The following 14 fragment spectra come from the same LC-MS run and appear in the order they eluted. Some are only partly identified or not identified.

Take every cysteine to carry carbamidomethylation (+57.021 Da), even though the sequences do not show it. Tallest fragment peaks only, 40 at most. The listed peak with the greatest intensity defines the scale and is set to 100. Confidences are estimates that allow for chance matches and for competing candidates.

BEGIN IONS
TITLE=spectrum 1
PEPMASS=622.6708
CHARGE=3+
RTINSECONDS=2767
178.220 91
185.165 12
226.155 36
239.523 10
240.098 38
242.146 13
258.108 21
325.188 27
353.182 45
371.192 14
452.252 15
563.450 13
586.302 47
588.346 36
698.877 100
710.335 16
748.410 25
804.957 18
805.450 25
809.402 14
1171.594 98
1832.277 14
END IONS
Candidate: EQIVPKPEEEVAQK[GG]K (75%) or EQIVPKPEEEVAQKK[GG] (15%)
The peaks do not settle the modification site.
Protein: Large ribosomal subunit protein uL22 (RPL17, P18621); Observed mass: 1864.991 Da
Marked peaks (top candidate): [(226.155, "int(PK)"), (240.098, "b2-H2O"), (258.108, "b2"), (353.182, "b3-H2O"), (371.192, "b3"), (452.252, "b4-H2O"), (586.302, "y9 2+"), (588.346, "y4"), (698.877, "y11 2+"), (710.335, "int(PKPEEE)"), (748.410, "y12 2+"), (804.957, "y13 2+"), (1171.594, "y9")]

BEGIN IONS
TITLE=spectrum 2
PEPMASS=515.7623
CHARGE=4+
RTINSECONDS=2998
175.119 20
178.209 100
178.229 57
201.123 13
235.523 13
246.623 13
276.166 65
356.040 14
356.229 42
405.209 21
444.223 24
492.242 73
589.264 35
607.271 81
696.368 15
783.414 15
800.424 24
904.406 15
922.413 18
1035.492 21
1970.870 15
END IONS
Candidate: KINPENSK[GG]LSDLDSETR (90%) or K[GG]INPENSKLSDLDSETR (10%)
The peaks do not settle the modification site.
Molecular formula: C84H142N26O34; Precursor mass error: +0.9 ppm; Explained intensity: 66%; Bond coverage: 9 of 16; Protein: Nuclear migration protein nudC (NUDC, Q9Y266); Observed mass: 2059.020 Da
Marked peaks (top candidate): [(175.119, "y1"), (201.123, "int(LS)"), (246.623, "y4 2+"), (276.166, "y2"), (356.229, "b3"), (405.209, "y3"), (444.223, "int(NSK[GG])"), (492.242, "y4"), (589.264, "y5-H2O"), (607.271, "y5"), (696.368, "b6"), (904.406, "y8-H2O"), (922.413, "y8"), (1035.492, "y9")]

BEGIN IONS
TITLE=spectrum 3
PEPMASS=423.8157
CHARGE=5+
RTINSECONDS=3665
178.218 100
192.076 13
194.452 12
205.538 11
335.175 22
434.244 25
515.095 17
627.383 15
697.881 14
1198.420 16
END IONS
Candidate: INFDKYHPGYFGK[GG]VGMK (35%) or INFDK[GG]YHPGYFGKVGMK (20%)
The peaks do not settle the modification site.
Observed mass: 2114.042 Da
Marked peaks (top candidate): [(335.175, "y3"), (434.244, "y4")]

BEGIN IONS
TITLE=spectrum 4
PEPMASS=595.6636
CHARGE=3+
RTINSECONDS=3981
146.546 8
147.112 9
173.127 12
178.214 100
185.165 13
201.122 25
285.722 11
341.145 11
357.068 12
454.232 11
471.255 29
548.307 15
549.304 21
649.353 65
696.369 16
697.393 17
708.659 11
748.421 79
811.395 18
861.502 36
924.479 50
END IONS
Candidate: DLK[GG]PENILVTSGGTVK (90%)
Molecular formula: C77H133N21O27; Precursor mass error: +0.6 ppm; Explained intensity: 61%; Bond coverage: 7 of 15; Protein: Cyclin-dependent kinase 4 (CDK4, P11802); Observed mass: 1783.969 Da
Marked peaks: [(147.112, "y1"), (201.122, "a2"), (341.145, "int(PEN)"), (454.232, "b3-NH3"), (471.255, "b3"), (548.307, "y6"), (649.353, "y7"), (748.421, "y8"), (811.395, "b6"), (861.502, "y9"), (924.479, "b7")]

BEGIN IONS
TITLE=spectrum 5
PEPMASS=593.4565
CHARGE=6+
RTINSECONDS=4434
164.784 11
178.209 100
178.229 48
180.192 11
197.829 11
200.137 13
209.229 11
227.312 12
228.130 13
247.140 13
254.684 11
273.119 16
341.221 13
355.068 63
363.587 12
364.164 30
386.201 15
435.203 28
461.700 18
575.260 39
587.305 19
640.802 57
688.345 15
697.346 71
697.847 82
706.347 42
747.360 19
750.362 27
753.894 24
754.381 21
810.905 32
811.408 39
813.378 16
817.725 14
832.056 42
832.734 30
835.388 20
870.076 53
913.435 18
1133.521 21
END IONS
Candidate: KSEIEYYAMLAK[GG]TGVHHYSGNNIELGTACGK (85%)
Molecular formula: C154H239N43O50S2; Precursor mass error: +0.9 ppm; Explained intensity: 29%; Bond coverage: 9 of 30; Protein: Large ribosomal subunit protein eL30 (RPL30, P62888); Observed mass: 3554.695 Da
Marked peaks: [(364.164, "y3"), (435.203, "y4"), (575.260, "y6-H2O"), (587.305, "b5"), (688.345, "y7-H2O"), (706.347, "y7"), (750.362, "b6"), (832.056, "b21 3+"), (835.388, "y8"), (870.076, "b22 3+"), (913.435, "b7")]

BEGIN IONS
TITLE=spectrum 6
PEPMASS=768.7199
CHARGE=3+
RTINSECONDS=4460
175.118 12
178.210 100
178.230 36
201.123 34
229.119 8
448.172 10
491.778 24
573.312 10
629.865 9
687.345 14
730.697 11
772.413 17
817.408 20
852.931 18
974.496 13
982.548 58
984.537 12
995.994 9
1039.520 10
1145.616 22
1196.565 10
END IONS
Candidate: DIEK[GG]ACQSIYPLHDVFVR (90%)
Molecular formula: C102H158N28O31S; Precursor mass error: +0.4 ppm; Explained intensity: 49%; Bond coverage: 7 of 17; Protein: Small ribosomal subunit protein eS1 (RPS3A, P61247); Observed mass: 2303.138 Da
Marked peaks: [(175.118, "y1"), (201.123, "a2"), (229.119, "b2"), (491.778, "y8 2+"), (573.312, "y9 2+"), (772.413, "y6"), (817.408, "y13 2+"), (852.931, "y14 2+"), (982.548, "y8"), (1145.616, "y9")]

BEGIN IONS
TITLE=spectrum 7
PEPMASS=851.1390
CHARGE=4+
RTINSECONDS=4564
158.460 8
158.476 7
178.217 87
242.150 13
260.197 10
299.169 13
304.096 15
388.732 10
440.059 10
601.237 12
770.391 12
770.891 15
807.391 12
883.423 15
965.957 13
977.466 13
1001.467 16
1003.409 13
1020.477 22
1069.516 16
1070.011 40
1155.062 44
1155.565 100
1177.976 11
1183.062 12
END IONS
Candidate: DGMVSFHDNPEK[GG]YNNPAMLHNIDQEMLK (60%)
Observed mass: 3400.527 Da
Marked peaks: [(260.197, "y2"), (304.096, "b3"), (770.391, "y13 2+"), (770.891, "y13 2+ isotope"), (965.957, "y16 2+"), (1003.409, "b9")]

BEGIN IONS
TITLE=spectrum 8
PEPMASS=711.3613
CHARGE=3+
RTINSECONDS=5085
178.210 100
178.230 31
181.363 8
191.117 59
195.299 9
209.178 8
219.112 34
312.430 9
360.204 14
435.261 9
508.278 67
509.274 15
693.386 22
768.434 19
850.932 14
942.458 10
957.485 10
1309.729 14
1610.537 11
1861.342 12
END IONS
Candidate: AFVDFNEGEIK[GG]FIPTYK (90%)
Molecular formula: C101H146N22O29; Precursor mass error: -0.3 ppm; Explained intensity: 43%; Bond coverage: 4 of 16; Protein: Inositol polyphosphate 5-phosphatase OCRL (OCRL, Q01968); Observed mass: 2131.062 Da
Marked peaks: [(191.117, "a2"), (219.112, "b2"), (508.278, "y4"), (768.434, "y6"), (957.485, "y15 2+"), (1309.729, "y10")]

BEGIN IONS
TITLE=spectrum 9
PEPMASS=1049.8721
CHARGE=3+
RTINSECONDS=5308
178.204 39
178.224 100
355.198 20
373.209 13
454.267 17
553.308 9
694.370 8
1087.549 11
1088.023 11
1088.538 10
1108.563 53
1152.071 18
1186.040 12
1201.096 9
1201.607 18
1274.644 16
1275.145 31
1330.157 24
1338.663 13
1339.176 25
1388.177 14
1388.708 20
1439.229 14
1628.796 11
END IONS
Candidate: SALTVQFVQGIFVEK[GG]YDPTIEDSYRK (90%)
Molecular formula: C143H219N35O45; Precursor mass error: +0.6 ppm; Explained intensity: 55%; Bond coverage: 8 of 25; Observed mass: 3146.594 Da
Marked peaks: [(355.198, "b4-H2O"), (373.209, "b4"), (454.267, "b5-H2O"), (553.308, "y4"), (1087.549, "y17 2+"), (1108.563, "y9"), (1201.096, "y19 2+"), (1201.607, "y19 2+ isotope"), (1274.644, "y20 2+"), (1275.145, "y20 2+ isotope"), (1330.157, "y21-NH3 2+"), (1338.663, "y21 2+"), (1339.176, "y21 2+ isotope"), (1388.177, "y22 2+"), (1628.796, "y12")]

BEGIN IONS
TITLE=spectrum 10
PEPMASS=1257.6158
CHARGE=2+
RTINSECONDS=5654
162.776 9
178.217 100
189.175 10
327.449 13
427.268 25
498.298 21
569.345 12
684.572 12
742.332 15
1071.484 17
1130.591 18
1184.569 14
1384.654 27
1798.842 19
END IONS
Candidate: LAK[GG]AAFDDAIAELDTLSEESYK (90%)
Molecular formula: C110H172N26O41; Precursor mass error: -0.1 ppm; Explained intensity: 54%; Bond coverage: 8 of 21; Protein: 14-3-3 protein epsilon (YWHAE, P62258); Observed mass: 2513.217 Da
Marked peaks: [(427.268, "b3"), (498.298, "b4"), (569.345, "b5"), (742.332, "y6"), (1071.484, "y9"), (1130.591, "b10"), (1184.569, "y10"), (1384.654, "y12"), (1798.842, "y16")]

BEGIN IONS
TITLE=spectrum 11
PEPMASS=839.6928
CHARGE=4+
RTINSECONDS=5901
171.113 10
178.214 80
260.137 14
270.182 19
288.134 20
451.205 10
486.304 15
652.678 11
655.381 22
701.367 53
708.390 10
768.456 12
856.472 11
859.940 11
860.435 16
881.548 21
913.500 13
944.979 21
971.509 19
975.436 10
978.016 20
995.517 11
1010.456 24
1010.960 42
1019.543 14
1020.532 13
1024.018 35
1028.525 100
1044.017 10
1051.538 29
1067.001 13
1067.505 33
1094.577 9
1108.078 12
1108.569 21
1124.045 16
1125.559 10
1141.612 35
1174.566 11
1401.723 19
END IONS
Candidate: VADKIQLINNM[Oxidation]LDKVNEM[Oxidation]IIGGGMAFTFLK (90%)
Molecular formula: C149H247N37O44S3; Precursor mass error: +0.9 ppm; Explained intensity: 46%; Bond coverage: 12 of 29; Protein: Phosphoglycerate kinase 1 (PGK1, P00558); Observed mass: 3354.742 Da
Marked peaks: [(171.113, "b2"), (451.205, "int(MAFT)"), (655.381, "b6"), (701.367, "y13 2+"), (768.456, "b7"), (856.472, "b15 2+"), (881.548, "b8"), (913.500, "b16 2+"), (971.509, "y9"), (978.016, "b17 2+"), (1028.525, "y10"), (1051.538, "b18 2+"), (1108.078, "b19 2+"), (1124.045, "y20 2+"), (1141.612, "y11"), (1401.723, "y13")]

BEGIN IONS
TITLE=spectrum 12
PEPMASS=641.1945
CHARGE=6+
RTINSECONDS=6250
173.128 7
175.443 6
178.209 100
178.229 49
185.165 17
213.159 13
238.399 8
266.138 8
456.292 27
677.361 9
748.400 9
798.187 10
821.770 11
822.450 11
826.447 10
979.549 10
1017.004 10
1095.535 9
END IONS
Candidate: IVSQLLTLMDGLKQRAHVIVMAATNRPNSIDPALR (60%)
Observed mass: 3841.123 Da
Marked peaks: [(185.165, "a2"), (213.159, "b2"), (456.292, "y4"), (677.361, "y12 2+"), (748.400, "y14 2+")]

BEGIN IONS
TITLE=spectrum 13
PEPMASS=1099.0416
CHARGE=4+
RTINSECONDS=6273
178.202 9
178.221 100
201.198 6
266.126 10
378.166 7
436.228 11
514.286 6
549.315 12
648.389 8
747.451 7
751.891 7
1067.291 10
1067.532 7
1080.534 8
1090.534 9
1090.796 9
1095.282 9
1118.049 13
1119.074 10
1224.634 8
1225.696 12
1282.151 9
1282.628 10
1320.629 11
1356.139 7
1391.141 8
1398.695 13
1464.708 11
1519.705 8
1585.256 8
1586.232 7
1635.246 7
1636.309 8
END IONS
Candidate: GAHGIIVVYDVTDQESFNNVK[GG]QWLQEIDRYASENVNK (90%)
Molecular formula: C193H294N54O64; Precursor mass error: -0.9 ppm; Explained intensity: 29%; Bond coverage: 10 of 36; Protein: Ras-related protein Rab-1A (RAB1A, P62820); Observed mass: 4392.137 Da
Marked peaks: [(266.126, "b3"), (378.166, "int(VYD)"), (436.228, "b5"), (549.315, "b6"), (648.389, "b7"), (747.451, "b8"), (1080.534, "y9"), (1090.534, "y26 3+"), (1118.049, "y17 2+"), (1224.634, "y19 2+"), (1398.695, "y22 2+"), (1635.246, "y26 2+")]

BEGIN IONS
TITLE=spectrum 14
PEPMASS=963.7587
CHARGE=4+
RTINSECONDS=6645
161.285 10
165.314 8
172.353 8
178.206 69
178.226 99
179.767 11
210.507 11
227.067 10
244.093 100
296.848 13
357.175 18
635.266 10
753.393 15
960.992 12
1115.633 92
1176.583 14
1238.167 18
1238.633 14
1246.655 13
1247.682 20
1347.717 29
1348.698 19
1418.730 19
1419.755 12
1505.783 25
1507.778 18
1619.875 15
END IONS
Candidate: DQIYDIFQK[GG]LNSNTQVVLLSATMPSDVLEVTKK (90%)
Molecular formula: C170H279N43O56S; Precursor mass error: +0.8 ppm; Explained intensity: 47%; Bond coverage: 8 of 32; Protein: Eukaryotic initiation factor 4A-I (EIF4A1, P60842); Observed mass: 3851.006 Da
Marked peaks: [(227.067, "b2-NH3"), (244.093, "b2"), (357.175, "b3"), (635.266, "b5"), (753.393, "y14 2+"), (1115.633, "y10"), (1246.655, "y11"), (1347.717, "y12"), (1418.730, "y13"), (1505.783, "y14")]

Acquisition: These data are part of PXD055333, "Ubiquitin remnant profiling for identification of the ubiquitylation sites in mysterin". The biological source of the sample is Homo sapiens. HEK293T lysates trypsin-digested; K-ε-GG ubiquitin remnant peptides enriched (PTMScan kit); EASY-nLC 1200 C18 120-min gradient; Orbitrap Fusion Lumos DDA, HCD 30%. The sample was digested using trypsin. The instrument was Orbitrap Fusion Lumos, and the fragmentation method was HCD.